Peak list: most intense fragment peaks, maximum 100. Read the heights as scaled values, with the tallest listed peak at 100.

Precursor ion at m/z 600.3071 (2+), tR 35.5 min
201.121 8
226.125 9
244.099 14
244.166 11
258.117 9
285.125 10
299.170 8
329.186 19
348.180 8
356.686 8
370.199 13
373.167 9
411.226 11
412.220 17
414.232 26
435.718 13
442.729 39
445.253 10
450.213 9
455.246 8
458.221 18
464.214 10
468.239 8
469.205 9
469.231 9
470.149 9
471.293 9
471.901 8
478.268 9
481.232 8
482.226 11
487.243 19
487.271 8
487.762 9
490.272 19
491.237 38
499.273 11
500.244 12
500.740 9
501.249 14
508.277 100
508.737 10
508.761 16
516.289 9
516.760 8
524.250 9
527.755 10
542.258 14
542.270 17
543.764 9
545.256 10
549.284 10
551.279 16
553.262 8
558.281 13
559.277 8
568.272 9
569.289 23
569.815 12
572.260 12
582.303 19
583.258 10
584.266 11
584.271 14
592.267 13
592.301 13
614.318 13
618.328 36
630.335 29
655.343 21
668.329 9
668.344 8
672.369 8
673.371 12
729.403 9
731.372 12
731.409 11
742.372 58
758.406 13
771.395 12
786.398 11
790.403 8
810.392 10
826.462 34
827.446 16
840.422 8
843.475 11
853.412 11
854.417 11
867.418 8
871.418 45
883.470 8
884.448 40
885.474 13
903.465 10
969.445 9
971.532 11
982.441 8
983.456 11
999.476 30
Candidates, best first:
  SLQESFPTYK | 0.90
PTMs: none | Precursor error: +10.5 ppm | Bonds covered: 6 of 9 | Precursor neutral mass: 1198.600 Da | Stretches of unproven order: S1-L2, T8-K10
Peak annotations: 411.226 (y3 +TYK) | 508.277 (y4 +P) | 655.343 (y5 +F) | 742.372 (y6 +S) | 871.418 (y7 +E) | 999.476 (y8 +Q) | 500.244 (y8^2+) | 201.121 (b2 +SL) | 329.186 (b3 +Q) | 458.221 (b4 +E) | 545.256 (b5 +S) | 490.272 (y4-18) | 853.412 (y7-18) | 982.441 (y8-17) | 491.237 (y8-18^2+) | 854.417 (y7-18 isotope)

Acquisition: Species of origin: Phocaeicola dorei CL02T00C15. Sample conditions: strain: CL02T00C15; medium: SAB+ broth. Proteolysis was carried out with trypsin. Note that the instrument was timsTOF Pro.